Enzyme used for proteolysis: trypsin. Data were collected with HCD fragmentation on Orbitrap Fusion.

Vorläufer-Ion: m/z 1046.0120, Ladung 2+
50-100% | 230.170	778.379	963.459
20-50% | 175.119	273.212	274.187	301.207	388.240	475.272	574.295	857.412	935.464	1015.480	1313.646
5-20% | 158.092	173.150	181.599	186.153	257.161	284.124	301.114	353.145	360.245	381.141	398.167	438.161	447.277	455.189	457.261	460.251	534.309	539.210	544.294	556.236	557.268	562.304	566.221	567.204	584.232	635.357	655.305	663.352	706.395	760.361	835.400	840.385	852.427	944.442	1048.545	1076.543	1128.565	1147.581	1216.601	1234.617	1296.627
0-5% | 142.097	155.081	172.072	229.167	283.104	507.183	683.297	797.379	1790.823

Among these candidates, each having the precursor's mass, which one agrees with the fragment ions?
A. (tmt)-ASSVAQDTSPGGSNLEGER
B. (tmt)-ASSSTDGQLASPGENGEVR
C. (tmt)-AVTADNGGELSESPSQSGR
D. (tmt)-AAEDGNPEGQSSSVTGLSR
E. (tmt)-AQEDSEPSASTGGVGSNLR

(B)
The number of matched b and y ions is 7 for A, 22 for B, 3 for C, 3 for D and 4 for E.

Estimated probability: 99%
Explained peaks: 155.08 internal-PG, 158.09 y1-NH3, 172.07 internal-NG, 175.12 y1, 230.17 whole tag, 257.16 y2-NH3, 273.21 a1, 274.19 y2, 284.12 internal-PGE, 301.11 internal-DGQ, 301.21 b1, 360.25 a2, 388.24 b2, 398.17 internal-PGEN, 447.28 a3, 455.19 internal-PGENG, 457.26 b3-H2O, 460.25 y4, 475.27 b3, 534.31 a4, 544.29 b4-H2O, 557.27 y5-NH3, 562.30 b4, 574.30 y5, 584.23 internal-PGENGE, 635.36 a5, 663.35 b5, 760.36 y7, 778.38 b6, 835.40 b7, 840.39 y8-NH3, 857.41 y8, 935.46 a8, 944.44 y9, 963.46 b8, 1015.48 y10, 1048.55 a9, 1076.54 b9, 1128.57 y11, 1147.58 b10, 1216.60 b11-H2O, 1234.62 b11, 1296.63 y13-NH3, 1313.65 y13, 1790.82 y18